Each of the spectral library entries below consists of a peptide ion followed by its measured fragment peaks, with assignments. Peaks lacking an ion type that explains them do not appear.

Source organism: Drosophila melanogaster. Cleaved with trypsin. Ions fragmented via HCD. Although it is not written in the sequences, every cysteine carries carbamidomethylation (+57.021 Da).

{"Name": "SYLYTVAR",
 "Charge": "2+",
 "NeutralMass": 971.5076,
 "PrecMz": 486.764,
 "mz_values": [136.08,158.09,175.12,223.11,229.13,251.10,345.23,364.19,446.27,609.34,722.42],
 "intensity_values": [0.28,0.05,0.28,1.00,0.05,0.32,0.04,0.06,0.27,0.60,0.55],
 "ann": ["imm(Y)","y1-NH3","y1","a2","y2-NH3","b2","y3","b3","y4","y5","y6"]}
Chance of being right: 99%

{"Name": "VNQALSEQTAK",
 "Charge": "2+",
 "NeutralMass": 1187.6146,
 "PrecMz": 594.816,
 "mz_values": [101.07,129.10,130.09,147.11,197.09,214.12,218.15,314.15,325.15,342.18,396.19,576.30,663.33,776.42,847.46,958.48,975.51],
 "intensity_values": [0.26,0.58,0.33,0.45,0.16,0.42,0.45,0.19,0.26,0.18,0.16,0.15,0.89,1.00,0.75,0.45,0.41],
 "ann": ["imm(Q)","y1-H2O","y1-NH3","y1","b2-NH3","b2","y2","internal NQA","b3-NH3","b3","b4-NH3","y5","y6","y7","y8","y9-NH3","y9"]}
Chance of being right: 99%

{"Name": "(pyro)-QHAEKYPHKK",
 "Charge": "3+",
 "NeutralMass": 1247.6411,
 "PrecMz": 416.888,
 "mz_values": [102.06,110.07,129.10,130.09,136.08,147.11,221.10,249.10,255.16,275.21,320.14,363.22,412.27,449.18,491.31,509.32,577.28,672.39,722.33,740.34],
 "intensity_values": [0.07,0.24,1.00,0.28,0.52,0.34,0.49,0.66,0.06,0.13,0.31,0.18,0.16,0.25,0.06,0.47,0.07,0.08,0.08,0.06],
 "ann": ["imm(E)","imm(H)","y1-H2O","y1-NH3","imm(Y)","y1","a2","b2","y4^2+","y2","b3","internal PHK","y3","b4","y4-H2O","y4","b5","y5","b6-H2O","b6"]}
Chance of being right: 99%

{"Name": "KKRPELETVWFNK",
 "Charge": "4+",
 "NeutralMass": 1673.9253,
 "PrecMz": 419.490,
 "mz_values": [120.08,129.10,130.09,147.11,159.09,261.16,289.14,408.23,482.78,491.79,594.30],
 "intensity_values": [1.00,0.40,0.09,0.15,0.40,0.24,0.10,0.28,0.09,0.24,0.30],
 "ann": ["imm(F)","b2^2+","y1-NH3","y1","imm(W)","y2","y4-NH3^2+","y3","b8-H2O^2+","b8^2+","y4"]}
Chance of being right: 99%

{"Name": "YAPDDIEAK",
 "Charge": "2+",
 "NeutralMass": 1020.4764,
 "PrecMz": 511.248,
 "mz_values": [129.10,130.09,136.08,147.11,200.14,201.12,207.11,218.15,235.11,394.20,460.28,575.31,690.33,787.39],
 "intensity_values": [1.00,0.16,0.71,0.30,0.21,0.06,0.43,0.18,0.11,0.17,0.08,0.09,0.20,0.34],
 "ann": ["y1-H2O","y1-NH3","imm(Y)","y1","y2-H2O","y2-NH3","a2","y2","b2","y7^2+","y4","y5","y6","y7"]}
Chance of being right: 99%

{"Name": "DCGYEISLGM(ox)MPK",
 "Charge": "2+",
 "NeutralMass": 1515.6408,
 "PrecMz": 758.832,
 "mz_values": [102.06,129.10,130.09,136.08,147.11,226.16,244.17,248.07,276.07,333.09,350.14,375.21,381.13,468.16,496.15,515.27,579.26,625.20,692.35,715.38,761.36,779.38,828.47,892.47,957.51,1021.51,1177.60,1178.60,1241.60],
 "intensity_values": [0.12,0.86,0.15,0.81,0.45,0.24,0.68,0.22,0.51,0.75,0.12,0.14,0.14,0.26,0.17,0.19,0.49,0.25,0.29,0.39,0.36,1.00,0.35,0.51,0.30,0.47,0.21,0.23,0.29],
 "ann": ["imm(E)","y1-H2O","y1-NH3","imm(Y)","y1","y2-H2O","y2","a2","b2","b3","internal GYE","y3","internal CGY","a4","b4","y5-CH4SO","y5","b5","y6","y7-CH4SO","y7-H2O","y7","y8-CH4SO","y8","y9-CH4SO","y9","y11-CH4SO","y11-CH4SO iso1","y11"]}
Chance of being right: 95%